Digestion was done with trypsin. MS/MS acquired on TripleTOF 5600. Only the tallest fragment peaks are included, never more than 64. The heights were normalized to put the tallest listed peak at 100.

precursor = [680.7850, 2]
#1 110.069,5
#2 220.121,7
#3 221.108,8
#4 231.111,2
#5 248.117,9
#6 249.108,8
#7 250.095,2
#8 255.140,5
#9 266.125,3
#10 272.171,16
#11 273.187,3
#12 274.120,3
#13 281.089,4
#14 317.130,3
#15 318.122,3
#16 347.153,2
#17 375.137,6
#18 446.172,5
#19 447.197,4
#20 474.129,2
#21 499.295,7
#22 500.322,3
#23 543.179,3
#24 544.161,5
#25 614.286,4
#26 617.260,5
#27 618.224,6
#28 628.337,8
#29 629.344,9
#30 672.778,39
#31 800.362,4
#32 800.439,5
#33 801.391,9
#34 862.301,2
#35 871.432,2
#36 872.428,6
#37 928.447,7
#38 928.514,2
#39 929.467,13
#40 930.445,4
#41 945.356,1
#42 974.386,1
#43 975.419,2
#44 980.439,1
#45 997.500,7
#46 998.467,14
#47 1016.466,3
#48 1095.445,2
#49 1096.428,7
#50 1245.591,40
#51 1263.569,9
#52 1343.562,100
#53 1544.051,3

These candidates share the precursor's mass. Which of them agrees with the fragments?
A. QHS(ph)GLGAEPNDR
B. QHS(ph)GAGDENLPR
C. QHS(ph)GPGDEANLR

Candidate B, QHS(ph)GAGDENLPR.

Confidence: 99%
Annotated peaks: H immonium = 110.069, b2-H2O = 248.117, b2 = 266.125, y2 = 272.171, y4 = 499.295, y5 = 628.337, y8 = 871.432, y9 = 928.447, y10 = 1095.445